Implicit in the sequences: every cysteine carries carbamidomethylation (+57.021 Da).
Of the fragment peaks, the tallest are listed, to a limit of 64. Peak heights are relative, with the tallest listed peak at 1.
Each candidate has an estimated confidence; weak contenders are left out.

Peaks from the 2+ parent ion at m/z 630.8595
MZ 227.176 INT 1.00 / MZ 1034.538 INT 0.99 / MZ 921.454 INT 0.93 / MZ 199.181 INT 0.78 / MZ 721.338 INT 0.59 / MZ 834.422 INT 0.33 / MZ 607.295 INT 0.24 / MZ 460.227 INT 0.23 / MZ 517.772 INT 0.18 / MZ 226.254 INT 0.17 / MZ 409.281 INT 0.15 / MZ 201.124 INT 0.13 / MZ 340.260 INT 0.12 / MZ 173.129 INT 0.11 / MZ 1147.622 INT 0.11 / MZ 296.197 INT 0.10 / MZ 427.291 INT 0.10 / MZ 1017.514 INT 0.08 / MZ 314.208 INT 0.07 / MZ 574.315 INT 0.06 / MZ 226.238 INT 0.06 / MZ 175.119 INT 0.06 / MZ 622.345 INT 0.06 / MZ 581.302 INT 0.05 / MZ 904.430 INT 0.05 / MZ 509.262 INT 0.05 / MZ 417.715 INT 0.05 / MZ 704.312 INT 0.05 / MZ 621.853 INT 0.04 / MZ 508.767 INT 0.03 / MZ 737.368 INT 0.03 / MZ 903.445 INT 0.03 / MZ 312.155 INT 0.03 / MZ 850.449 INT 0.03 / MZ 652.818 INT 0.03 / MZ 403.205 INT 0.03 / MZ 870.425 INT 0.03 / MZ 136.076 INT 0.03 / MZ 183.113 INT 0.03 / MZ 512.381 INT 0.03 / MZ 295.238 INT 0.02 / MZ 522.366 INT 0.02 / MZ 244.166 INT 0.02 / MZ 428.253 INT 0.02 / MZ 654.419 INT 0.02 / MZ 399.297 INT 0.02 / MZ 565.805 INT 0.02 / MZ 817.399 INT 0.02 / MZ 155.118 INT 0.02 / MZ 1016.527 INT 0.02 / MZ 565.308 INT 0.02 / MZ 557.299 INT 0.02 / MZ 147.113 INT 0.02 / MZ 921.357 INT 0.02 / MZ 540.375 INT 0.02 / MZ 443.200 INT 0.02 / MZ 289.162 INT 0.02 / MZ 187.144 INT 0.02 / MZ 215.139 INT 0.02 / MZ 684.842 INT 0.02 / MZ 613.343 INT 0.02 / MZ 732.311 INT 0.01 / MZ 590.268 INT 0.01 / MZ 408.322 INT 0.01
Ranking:
1. ILLSLNFGNNR	50%
2. LLLSLNFGNNR	50%
I/L variants: identical fragment masses.
Measured neutral mass: 1259.704 Da
Explained peaks (best match):
| m/z | ion |
|---|---|
| 227.18 | b2 |
| 1034.54 | y9 |
| 921.45 | y8 |
| 199.18 | a2 |
| 721.34 | y6 |
| 834.42 | y7 |
| 607.30 | y5 |
| 460.23 | y4 |
| 517.77 | y9 2+ |
| 409.28 | b4-H2O |
| 201.12 | int. LS |
| 340.26 | b3 |
| 173.13 | int. LS-CO |
| 1147.62 | y10 |
| 296.20 | int. LLS-H2O |
| 427.29 | b4 |
| 1017.51 | y9-NH3 |
| 314.21 | int. LLS |
| 574.32 | y10 2+ |
| 175.12 | y1 |
| 622.35 | precursor-NH3 2+ |
| 904.43 | y8-NH3 |
| 509.26 | y9-NH3 2+ |
| 417.72 | y7 2+ |
| 704.31 | y6-NH3 |
| 621.85 | precursor-H2O 2+ |
| 508.77 | y9-H2O 2+ |
| 903.45 | y8-H2O |
| 403.21 | y3 |
| 183.11 | int. LS-H2O |
| 512.38 | a5 |
| 522.37 | b5-H2O |
| 428.25 | int. LSLN |
| 654.42 | b6 |
| 399.30 | a4 |
| 565.81 | y10-NH3 2+ |
| 817.40 | y7-NH3 |
| 1016.53 | y9-H2O |
| 565.31 | y10-H2O 2+ |
| 540.38 | b5 |
| 443.20 | y4-NH3 |
| 289.16 | y2 |
| 590.27 | y5-NH3 |

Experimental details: Derived from Arabidopsis thaliana. Recorded for this sample: strain: Col-0; genotype: wild type; material: shoot; treatment: abscisic acid (ABA); dose: 50 µM; time: 90 min; extract: phosphopeptide enrichment (HAMMOC). The protease here was trypsin. Instrument: Q Exactive (fragmentation by HCD).